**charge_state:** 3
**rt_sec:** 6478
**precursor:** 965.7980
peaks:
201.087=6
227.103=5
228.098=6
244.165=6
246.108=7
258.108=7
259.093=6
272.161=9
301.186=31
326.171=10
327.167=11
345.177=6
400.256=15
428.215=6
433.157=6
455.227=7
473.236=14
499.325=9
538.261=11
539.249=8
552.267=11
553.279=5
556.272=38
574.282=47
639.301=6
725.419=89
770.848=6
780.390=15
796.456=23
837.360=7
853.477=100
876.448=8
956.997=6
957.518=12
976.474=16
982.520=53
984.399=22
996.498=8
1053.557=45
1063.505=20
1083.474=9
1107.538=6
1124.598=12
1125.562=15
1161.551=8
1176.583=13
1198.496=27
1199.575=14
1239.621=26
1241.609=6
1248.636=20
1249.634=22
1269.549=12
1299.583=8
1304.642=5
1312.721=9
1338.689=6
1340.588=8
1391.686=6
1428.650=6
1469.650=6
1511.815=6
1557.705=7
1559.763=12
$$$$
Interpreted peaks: 244.165 (y2 +PK), 301.186 (y3 +G), 400.256 (y4 +V), 499.325 (y5 +V), 725.419 (y7 +PE), 796.456 (y8 +A), 853.477 (y9 +G), 982.520 (y10 +E), 1053.557 (y11 +A), 1124.598 (y12 +A), 1239.621 (y13 +D), 1338.689 (y14 +V), 1161.551 (y23++), 246.108 (b3 +TGS), 345.177 (b4 +V), 473.236 (b5 +Q), 574.282 (b6 +T), 996.498 (b10), 1428.650 (b14), 228.098 (b3-H2O), 327.167 (b4-H2O), 455.227 (b5-H2O), 556.272 (b6-H2O), 1107.538 (b11-H2O), 201.087 (internal-AE), 227.103 (internal-PE), 258.108 (internal-DAA), 259.093 (internal-EE), 326.171 (internal-PDL), 433.157 (internal-ESSE), 552.267 (internal-PPDLE), 639.301 (internal-PPDLES)
Shortlist:
#1 TGSVQTPPDLESSEEVDAAEGAPEVVGPK | 99%
Formula: C122H195N31O50
Cleavages seen: 18 of 28
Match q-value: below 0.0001
From protein: Protein ITPRID2 (ITPRID2, P28290)
Location: 1163-1191
Measured neutral mass: 2894.372 Da

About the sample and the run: The study's record names Homo sapiens and Mus musculus. The sample was digested using trypsin. The peptides were measured on Q Exactive.